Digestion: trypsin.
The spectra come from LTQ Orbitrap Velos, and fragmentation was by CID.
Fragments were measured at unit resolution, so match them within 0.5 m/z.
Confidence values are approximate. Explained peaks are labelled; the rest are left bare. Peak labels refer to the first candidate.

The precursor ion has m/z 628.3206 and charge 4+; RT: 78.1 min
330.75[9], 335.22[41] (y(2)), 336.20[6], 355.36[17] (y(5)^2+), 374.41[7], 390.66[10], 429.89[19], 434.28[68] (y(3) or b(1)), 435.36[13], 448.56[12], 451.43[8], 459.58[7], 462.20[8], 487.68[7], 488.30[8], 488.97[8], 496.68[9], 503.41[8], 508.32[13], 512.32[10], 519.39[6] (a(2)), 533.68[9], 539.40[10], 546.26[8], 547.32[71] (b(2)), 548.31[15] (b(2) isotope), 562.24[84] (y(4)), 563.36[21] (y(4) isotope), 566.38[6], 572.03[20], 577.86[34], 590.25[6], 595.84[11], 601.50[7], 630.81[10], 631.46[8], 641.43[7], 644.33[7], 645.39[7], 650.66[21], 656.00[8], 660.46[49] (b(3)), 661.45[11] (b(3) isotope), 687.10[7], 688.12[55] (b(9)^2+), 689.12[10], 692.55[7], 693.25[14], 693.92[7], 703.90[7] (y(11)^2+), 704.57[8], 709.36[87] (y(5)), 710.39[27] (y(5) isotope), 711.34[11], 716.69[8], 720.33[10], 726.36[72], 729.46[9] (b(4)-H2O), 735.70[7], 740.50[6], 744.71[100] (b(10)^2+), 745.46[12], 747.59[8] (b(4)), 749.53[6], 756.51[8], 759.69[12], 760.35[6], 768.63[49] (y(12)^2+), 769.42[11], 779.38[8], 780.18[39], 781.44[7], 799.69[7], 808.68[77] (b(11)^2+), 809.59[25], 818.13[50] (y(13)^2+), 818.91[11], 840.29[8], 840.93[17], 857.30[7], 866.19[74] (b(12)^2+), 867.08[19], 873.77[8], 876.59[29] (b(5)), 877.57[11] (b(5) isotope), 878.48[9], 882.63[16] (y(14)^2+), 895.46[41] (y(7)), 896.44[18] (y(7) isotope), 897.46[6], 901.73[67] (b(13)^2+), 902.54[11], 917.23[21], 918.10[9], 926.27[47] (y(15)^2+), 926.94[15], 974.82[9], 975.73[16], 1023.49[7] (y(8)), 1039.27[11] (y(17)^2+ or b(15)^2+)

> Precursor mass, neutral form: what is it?
2509.253 Da. Working: subtract the proton mass 1.00728 from the m/z, then multiply by 4.

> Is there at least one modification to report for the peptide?
Yes (an iTRAQ 8-plex tag on the N-terminus, oxidation on M14 and carbamidomethylation on C17).

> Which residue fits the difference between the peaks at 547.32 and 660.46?
It works out to 113.14, which fits leucine or isoleucine (L/I) (residue mass 113.08).

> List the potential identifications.
[iTRAQ8plex]-EILSEVERNLQDAM[Oxidation]QVC[Carbamidomethyl]R [0.99]

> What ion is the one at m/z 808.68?
The ion observed at m/z 808.68 is b(11)^2+. It represents the first 11 residues (EILSEVERNLQ), charge 2+.